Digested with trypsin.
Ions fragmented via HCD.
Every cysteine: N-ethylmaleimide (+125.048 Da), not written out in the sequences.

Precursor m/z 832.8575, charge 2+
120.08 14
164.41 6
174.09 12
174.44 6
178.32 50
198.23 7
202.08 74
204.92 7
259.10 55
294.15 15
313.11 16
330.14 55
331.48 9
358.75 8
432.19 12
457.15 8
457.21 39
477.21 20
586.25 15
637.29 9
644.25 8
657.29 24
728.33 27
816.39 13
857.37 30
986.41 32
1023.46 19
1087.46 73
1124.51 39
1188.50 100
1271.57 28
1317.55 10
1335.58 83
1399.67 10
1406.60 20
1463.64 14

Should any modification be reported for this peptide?
The answer is yes: oxidation on M14.

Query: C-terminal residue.
K (lysine).

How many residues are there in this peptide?
Length: 15 residues.

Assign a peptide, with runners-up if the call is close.
NSGAFTTEEAAEYM(ox)K
ID confidence: 99%

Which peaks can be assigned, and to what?
F immonium	120.08
a2	174.09
b2	202.08
b3	259.10
y2	294.15
b4-17	313.11
b4	330.14
y3	457.21
b5	477.21
y4	586.25
y5	657.29
y6	728.33
y7	857.37
y8	986.41
y9-64	1023.46
y9	1087.46
y10-64	1124.51
y10	1188.50
y11-64	1271.57
y11-18	1317.55
y11	1335.58
y12	1406.60
y13	1463.64

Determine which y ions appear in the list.
y2, y3, y4, y5, y6, y7, y8, y9, y10, y11, y12 and y13.

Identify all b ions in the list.
b2, b3, b4 and b5.

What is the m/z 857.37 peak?
m/z 857.37, ion y7, the last 7 residues (EAAEYMK), charge 1+.

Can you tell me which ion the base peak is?
m/z 1188.50 is assigned as y10, that is, the last 10 residues (TTEEAAEYMK), charge 1+.